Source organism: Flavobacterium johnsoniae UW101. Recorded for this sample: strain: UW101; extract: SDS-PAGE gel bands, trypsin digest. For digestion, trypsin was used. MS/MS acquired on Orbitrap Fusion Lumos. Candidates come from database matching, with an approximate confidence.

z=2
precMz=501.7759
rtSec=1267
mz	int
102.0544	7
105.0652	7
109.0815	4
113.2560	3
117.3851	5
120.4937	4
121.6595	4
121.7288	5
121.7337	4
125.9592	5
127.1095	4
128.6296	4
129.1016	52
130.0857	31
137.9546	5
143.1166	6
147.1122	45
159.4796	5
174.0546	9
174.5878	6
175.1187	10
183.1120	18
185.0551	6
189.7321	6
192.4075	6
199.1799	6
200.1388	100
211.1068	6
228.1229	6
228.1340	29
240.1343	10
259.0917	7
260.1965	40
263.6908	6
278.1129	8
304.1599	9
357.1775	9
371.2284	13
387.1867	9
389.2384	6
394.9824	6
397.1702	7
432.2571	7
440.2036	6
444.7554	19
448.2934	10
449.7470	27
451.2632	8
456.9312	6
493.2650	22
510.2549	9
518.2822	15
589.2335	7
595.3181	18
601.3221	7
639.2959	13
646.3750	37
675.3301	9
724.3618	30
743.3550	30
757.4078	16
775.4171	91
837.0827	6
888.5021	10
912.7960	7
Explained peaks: immonium E 102.0544, y(1)-H2O 129.1016, y(1)-NH3 130.0857, y(1) 147.1122, a(2) 200.1388, b(2)-NH3 211.1068, b(2) 228.1340, internal EE 259.0917, y(2) 260.1965, b(3) 357.1775, y(3)-H2O 371.2284, internal EKE 387.1867, y(3) 389.2384, y(7) 2+ 444.7554, p-NH3 2+ 493.2650, y(4) 518.2822, y(5) 646.3750, b(6) 743.3550, y(6)-H2O 757.4078, y(6) 775.4171, y(7) 888.5021
Sequences that fit:
  NLEKEEIK, probability 0.99
PTMs: none | Monoisotopic mass: 1001.5393 Da | Error: -2.1 ppm | Explained intensity: 63% | Backbone bonds with an ion: 7 of 7 | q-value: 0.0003 | Residues whose order the peaks leave open: none